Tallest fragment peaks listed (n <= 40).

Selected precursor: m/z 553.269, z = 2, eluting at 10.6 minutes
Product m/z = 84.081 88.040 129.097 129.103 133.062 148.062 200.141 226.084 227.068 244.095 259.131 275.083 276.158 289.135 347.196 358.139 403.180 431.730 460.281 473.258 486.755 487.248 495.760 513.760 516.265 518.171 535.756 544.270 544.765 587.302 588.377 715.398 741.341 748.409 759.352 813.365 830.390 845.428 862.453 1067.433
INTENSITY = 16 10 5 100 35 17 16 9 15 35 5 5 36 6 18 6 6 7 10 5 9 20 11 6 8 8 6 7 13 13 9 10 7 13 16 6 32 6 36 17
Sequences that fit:
#1 DQNC[Carbamidomethyl]KLAKE (0.99)
Modified residues: carbamidomethylation on C4 | Molecular formula: C44H76N14O17S | Calculated mass: 1104.5234 Da | Matched intensity: 69% | Cleavages seen: 8 of 8 | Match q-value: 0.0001 | From protein: Myosin-9 (MYH9, P35579) | Protein positions: 985-993 | Taxon: Homo sapiens | Measured neutral mass: 1104.523 Da | Residues whose order the peaks leave open: none
Matched peaks: {"y2": 276.158, "y7": 862.453, "b2": 244.095, "b7": 830.390, "y8-NH3++": 487.248, "y3": 347.196, "y1": 148.062, "b6": 759.352, "internal AK": 200.141, "immonium K-NH3": 84.081, "b2-NH3": 227.068, "y6": 748.409, "parent-NH3++": 544.765, "y8++": 495.760, "y4": 460.281, "a1": 88.040, "y8-H2O++": 486.755, "b2-H2O": 226.084, "y5": 588.377, "internal NC[Carbamidomethyl]KL": 516.265, "b4": 518.171, "y7++": 431.730, "b6-H2O": 741.341, "parent-H2O++": 544.270, "b7-NH3": 813.365, "y7-NH3": 845.428, "b3": 358.139, "internal NC[Carbamidomethyl]K": 403.180, "internal C[Carbamidomethyl]K": 289.135, "y2-NH3": 259.131, "internal C[Carbamidomethyl]KLA": 473.258, "internal NC[Carbamidomethyl]": 275.083}

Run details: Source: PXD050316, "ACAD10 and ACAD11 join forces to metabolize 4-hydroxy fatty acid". The sample was sourced from Homo sapiens. Sample details: material: cell lysate affinity pull-down; extract: anti-HA pull-down. Enzymatic digestion was performed using Glu-C. Peptides were fragmented with HCD and the spectra were recorded on Orbitrap Fusion Lumos.